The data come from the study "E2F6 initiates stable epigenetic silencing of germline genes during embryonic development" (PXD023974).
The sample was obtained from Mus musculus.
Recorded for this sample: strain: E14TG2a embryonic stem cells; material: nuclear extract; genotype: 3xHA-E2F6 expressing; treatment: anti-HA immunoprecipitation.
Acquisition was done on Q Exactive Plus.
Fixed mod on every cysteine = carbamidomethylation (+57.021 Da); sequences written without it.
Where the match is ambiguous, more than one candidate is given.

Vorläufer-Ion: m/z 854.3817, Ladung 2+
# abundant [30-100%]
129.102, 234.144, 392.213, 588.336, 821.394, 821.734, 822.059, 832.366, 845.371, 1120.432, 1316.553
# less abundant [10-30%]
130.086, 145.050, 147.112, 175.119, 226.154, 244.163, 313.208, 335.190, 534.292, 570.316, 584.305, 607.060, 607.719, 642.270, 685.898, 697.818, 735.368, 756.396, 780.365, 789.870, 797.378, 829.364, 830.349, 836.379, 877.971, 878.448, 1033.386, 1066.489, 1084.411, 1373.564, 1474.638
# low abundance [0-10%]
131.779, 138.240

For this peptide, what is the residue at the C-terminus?
Residue: lysine (K).

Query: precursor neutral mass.
1706.749 Da, where the mass equals 2 times (m/z − 1.00728).

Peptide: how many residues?
Its length is 17 residues.

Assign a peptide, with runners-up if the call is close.
TPDRGDCSSGSPVGTSK (confident, 99%)

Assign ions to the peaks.
129.102 (y1-H2O) | 130.086 (y1-NH3) | 147.112 (y1) | 234.144 (y2) | 335.190 (y3) | 392.213 (y4) | 570.316 (y6-H2O) | 588.336 (y6) | 642.270 (b6) | 697.818 (y14^2+) | 845.371 (parent-H2O^2+) | 1033.386 (b10) | 1066.489 (y11) | 1120.432 (b11) | 1316.553 (b13) | 1373.564 (b14) | 1474.638 (b15)

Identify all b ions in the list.
b6, b10, b11, b13, b14 and b15.

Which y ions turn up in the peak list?
y1, y2, y3, y4, y6, y11 and y14.

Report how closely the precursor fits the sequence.
theoretical_mz=854.3838; error=-2.4 ppm.